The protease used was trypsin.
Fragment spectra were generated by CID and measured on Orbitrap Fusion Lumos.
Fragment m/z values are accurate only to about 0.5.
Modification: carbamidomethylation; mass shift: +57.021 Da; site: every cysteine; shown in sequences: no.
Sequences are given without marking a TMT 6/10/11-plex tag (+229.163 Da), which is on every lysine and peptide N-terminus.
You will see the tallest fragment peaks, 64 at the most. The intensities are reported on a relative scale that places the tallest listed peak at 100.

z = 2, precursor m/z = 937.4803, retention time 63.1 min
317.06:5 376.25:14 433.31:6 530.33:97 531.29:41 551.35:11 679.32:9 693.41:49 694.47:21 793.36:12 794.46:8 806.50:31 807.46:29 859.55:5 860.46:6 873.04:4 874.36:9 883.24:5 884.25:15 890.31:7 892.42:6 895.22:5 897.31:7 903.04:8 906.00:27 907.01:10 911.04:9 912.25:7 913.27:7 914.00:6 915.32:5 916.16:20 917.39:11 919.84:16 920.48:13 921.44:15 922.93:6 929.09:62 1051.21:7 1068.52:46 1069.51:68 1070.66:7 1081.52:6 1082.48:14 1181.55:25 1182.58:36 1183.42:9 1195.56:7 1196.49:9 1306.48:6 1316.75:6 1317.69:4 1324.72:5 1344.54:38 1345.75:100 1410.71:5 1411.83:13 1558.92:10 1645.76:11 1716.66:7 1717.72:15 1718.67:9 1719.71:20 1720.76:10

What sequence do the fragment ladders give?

For the precursor at m/z 937.4803 in charge state 2+, the neutral mass is 1872.946 Da.

The y ions, taken from the C-terminus, build up from water plus a proton (19.018):
y1 376.25: +357.23 = K(+229.16)
y2 433.31: +57.06 = G
y3 530.33: +97.02 = P
y4 693.41: +163.08 = Y
y5 806.50: +113.09 = L/I
y6 921.44: +114.94 = D
y7 1081.52: +160.08 = C(+57.02)
y8 1195.56: +114.04 = N
y10 1410.71: +215.15 = a gap that may be N + T, or Q + S (this step gives no order)
Step from the final y ion to the whole peptide (MH+): 463.24 = a gap that may be A + Y, or F + S, or H + P, or M(+15.99) + S, after taking off the terminal +229.16 (this step gives no order)

With a proton (1.007) as the starting point, the b ladder from the N-terminus reads:
b1 317.06: +316.05 = S with the terminal +229.16
b3 551.35: +234.29 = a gap that may be A + Y, or F + S, or H + P, or M(+15.99) + S (this step gives no order)
b4 679.32: +127.97 = Q
b5 793.36: +114.04 = N
b7 1068.52: +275.16 = a gap that may be C(+57.02) + D, or F + Q, or M(+15.99) + Q (this step gives no order)
b8 1181.55: +113.03 = L/I
b9 1344.54: +162.99 = Y
Delta (MH+ - H2O - last b): 511.40 = a gap (residues unknown)

b 317.06 plus y 1410.71 differs from the neutral mass plus two protons by 147.19 = F
b 551.35 plus y 1410.71 differs from the neutral mass plus two protons by 87.10 = S

For the matched peptide, SFSQNCDIYPGK, the calculated mass is 1872.945 Da. The mass differences alone cannot distinguish L from I.

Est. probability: 0.99
Peaks accounted for: b1 (317.06), y1 (376.25), y2 (433.31), y3 (530.33), y3 M+1 (531.29), b3 (551.35), b4 (679.32), y4 (693.41), y4 M+1 (694.47), b5 (793.36), b5 M+1 (794.46), y5 (806.50), y6 (921.44), b7 (1068.52), y7 (1081.52), b8 (1181.55), y8 (1195.56), b9 (1344.54), y10 (1410.71)